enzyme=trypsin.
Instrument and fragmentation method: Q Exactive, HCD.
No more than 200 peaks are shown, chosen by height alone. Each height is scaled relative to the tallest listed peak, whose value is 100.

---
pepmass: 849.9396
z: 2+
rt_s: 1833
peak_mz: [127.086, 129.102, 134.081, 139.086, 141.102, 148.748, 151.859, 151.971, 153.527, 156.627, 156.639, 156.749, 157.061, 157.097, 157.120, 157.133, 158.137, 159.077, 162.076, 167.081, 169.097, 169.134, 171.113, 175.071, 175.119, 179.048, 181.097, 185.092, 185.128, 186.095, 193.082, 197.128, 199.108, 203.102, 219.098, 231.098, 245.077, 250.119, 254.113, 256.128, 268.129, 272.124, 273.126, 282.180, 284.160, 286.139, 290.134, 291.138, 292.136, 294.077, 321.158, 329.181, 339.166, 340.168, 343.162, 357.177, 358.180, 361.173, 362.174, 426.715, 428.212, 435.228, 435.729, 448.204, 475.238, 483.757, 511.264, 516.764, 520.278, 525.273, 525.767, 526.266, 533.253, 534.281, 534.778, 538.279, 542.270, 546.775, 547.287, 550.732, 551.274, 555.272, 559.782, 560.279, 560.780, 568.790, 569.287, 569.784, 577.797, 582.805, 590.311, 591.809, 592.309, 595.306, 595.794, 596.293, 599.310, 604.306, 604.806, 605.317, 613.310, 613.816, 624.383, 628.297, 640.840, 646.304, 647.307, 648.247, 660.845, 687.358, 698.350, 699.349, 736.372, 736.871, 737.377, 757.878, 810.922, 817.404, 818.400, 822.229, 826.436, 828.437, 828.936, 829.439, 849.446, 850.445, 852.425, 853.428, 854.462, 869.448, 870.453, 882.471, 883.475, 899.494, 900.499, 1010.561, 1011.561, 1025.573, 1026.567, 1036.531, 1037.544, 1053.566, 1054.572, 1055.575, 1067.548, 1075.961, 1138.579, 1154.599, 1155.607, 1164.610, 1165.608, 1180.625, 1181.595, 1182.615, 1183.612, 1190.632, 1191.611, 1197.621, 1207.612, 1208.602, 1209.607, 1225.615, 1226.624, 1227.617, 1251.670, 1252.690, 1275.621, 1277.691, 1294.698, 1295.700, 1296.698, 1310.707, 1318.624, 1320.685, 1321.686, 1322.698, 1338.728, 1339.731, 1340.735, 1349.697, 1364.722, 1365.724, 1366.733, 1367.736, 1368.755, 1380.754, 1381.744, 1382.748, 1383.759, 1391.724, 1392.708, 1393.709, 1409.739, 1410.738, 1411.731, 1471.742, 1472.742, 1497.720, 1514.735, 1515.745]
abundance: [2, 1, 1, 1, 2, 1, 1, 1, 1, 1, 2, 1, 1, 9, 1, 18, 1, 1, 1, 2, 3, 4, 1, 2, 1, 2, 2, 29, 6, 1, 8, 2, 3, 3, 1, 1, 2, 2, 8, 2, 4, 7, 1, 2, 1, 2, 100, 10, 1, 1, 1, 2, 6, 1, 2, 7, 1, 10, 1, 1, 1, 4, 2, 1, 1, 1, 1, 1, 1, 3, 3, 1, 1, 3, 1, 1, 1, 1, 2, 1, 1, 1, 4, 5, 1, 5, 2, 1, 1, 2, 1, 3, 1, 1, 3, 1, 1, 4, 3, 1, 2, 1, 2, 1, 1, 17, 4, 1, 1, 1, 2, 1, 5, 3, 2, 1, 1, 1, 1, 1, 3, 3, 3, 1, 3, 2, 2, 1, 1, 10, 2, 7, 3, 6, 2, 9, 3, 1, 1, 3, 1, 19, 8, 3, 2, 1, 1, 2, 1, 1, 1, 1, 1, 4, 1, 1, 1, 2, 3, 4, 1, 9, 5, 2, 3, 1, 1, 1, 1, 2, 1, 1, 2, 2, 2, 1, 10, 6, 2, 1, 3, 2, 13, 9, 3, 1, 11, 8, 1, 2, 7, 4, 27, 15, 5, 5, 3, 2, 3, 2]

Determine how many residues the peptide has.
16 residues.

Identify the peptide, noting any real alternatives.
AIPVSREEK(carb)PTSAPSS (high)

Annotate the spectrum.
141.102: AP-28 internal, 157.097: PS-28 internal, 157.133: a2, 158.137: a2 M+1, 159.077: SA internal, 167.081: PS-18 internal, 169.097: AP internal, 169.134: PV-28 internal, 171.113: PT-28 internal, 175.071: y2-18, 181.097: PT-18 internal, 185.092: PS internal, 185.128: b2, 186.095: PS internal M+1, 193.082: y2, 197.128: PV internal, 199.108: PT internal, 256.128: SAP internal, 268.129: PTS-18 internal, 272.124: y3-18, 273.126: y3-18 M+1, 282.180: b3, 284.160: PVS internal, 286.139: PTS internal, 290.134: y3, 291.138: y3 M+1, 343.162: y4-18, 357.177: PTSA internal, 358.180: PTSA internal M+1, 361.173: y4, 362.174: y4 M+1, 448.204: y5, 624.383: b6, 628.297: y7-18, 646.304: y7, 647.307: y7 M+1, 660.845: b12-18^2, 698.350: PVSREE internal, 699.349: PVSREE internal M+1, 757.878: y14^2, 817.404: y8, 882.471: b8, 883.475: b8 M+1, 1025.573: a9, 1026.567: a9 M+1, 1053.566: b9, 1054.572: b9 M+1, 1055.575: b9 M+2, 1251.670: b11, 1318.624: y12, 1320.685: b12-18, 1321.686: b12-18 M+1, 1322.698: b12-18 M+2, 1381.744: a13, 1382.748: a13 M+1, 1383.759: a13 M+2, 1391.724: b13-18, 1392.708: b13-17, 1393.709: b13-17 M+1, 1409.739: b13, 1410.738: b13 M+1, 1411.731: b13 M+2, 1497.720: y14-17, 1514.735: y14, 1515.745: y14 M+1

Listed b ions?
b2, b3, b6, b8, b9, b11 and b13.

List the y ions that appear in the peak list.
y2, y3, y4, y5, y7, y8, y12 and y14.

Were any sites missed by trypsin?
The peptide has 1, after R6.